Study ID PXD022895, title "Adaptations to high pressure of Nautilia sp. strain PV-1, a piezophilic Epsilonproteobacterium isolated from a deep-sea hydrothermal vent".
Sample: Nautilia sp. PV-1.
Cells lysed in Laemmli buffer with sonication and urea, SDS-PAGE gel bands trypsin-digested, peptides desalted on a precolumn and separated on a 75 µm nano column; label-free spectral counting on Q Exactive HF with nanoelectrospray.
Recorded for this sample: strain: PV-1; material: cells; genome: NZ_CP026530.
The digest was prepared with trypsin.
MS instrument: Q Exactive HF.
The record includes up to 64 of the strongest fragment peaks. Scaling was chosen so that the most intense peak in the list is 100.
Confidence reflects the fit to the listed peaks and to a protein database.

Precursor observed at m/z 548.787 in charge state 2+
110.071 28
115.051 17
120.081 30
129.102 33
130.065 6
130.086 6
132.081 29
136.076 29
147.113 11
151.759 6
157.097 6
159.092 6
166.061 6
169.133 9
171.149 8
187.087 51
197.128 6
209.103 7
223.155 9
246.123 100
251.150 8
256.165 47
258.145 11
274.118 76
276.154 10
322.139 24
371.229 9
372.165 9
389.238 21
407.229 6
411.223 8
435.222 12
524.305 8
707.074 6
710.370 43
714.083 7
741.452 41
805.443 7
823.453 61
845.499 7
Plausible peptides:
- SWISYALEK	0.99
PTMs: none | Formula: C52H77N11O15 | Intensity explained: 56% | Bonds covered: 5 of 8 | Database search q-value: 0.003 | Protein: 5-methyltetrahydropteroyltriglutamate--homocysteine methyltransferase (metE, B9L8D5) | Location: 335-343 | Neutral mass: 1095.559 Da | Residues the ladder does not order: S1-W2, S4-A6
Annotation:
110.071 28 none
115.051 17 none
120.081 30 none
129.102 33 y1-H2O+
130.065 6 none
130.086 6 y1-NH3+
132.081 29 none
136.076 29 imm. Y
147.113 11 y1+
151.759 6 none
157.097 6 none
159.092 6 imm. W
166.061 6 none
169.133 9 none
171.149 8 none
187.087 51 none
197.128 6 none
209.103 7 none
223.155 9 none
246.123 100 a2+
251.150 8 none
256.165 47 none
258.145 11 y2-H2O+
274.118 76 b2+
276.154 10 y2+
322.139 24 SYA internal
371.229 9 y3-H2O+
372.165 9 none
389.238 21 y3+
407.229 6 none
411.223 8 none
435.222 12 ISYA internal
524.305 8 none
707.074 6 none
710.370 43 y6+
714.083 7 none
741.452 41 none
805.443 7 y7-H2O+
823.453 61 y7+
845.499 7 none